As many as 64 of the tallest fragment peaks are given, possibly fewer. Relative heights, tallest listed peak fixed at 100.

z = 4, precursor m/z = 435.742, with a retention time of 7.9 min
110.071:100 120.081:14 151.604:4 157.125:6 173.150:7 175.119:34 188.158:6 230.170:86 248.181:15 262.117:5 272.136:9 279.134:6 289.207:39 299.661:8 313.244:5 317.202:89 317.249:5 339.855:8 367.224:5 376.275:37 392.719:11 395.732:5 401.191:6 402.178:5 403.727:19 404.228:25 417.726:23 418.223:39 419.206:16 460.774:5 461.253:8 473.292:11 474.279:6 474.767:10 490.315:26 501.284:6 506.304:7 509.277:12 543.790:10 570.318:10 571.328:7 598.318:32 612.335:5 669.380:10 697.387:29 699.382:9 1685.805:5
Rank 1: [TMT6plex]-SSGHVHLSSENK[TMT6plex] [0.99]
Formula: C68[13C]8H124N20[15N]2O24 | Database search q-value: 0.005 | Source protein: Complement C5 (C5, P01031) | Residues: 67-78 | Observed mass: 1738.939 Da | Specificity: one end was not made by the enzyme | Stretches of unproven order: L7-E10
Explained peaks: 110.07: imm. H, 230.17: intact tag, 289.21: a1, 299.66: b4++, 317.20: b1, 376.28: y1, 404.23: b2, 417.73: b6++, 461.25: b3, 473.29: y2-NH3, 490.32: y2, 570.32: a4, 598.32: b4, 697.39: b5

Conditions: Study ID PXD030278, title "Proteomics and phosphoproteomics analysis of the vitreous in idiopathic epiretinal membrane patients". Source species: Homo sapiens. Recorded for this sample: material: vitreous humor. Peptides were produced with trypsin as the protease. The instrument in this experiment was Orbitrap Exploris 480; ions were fragmented by HCD.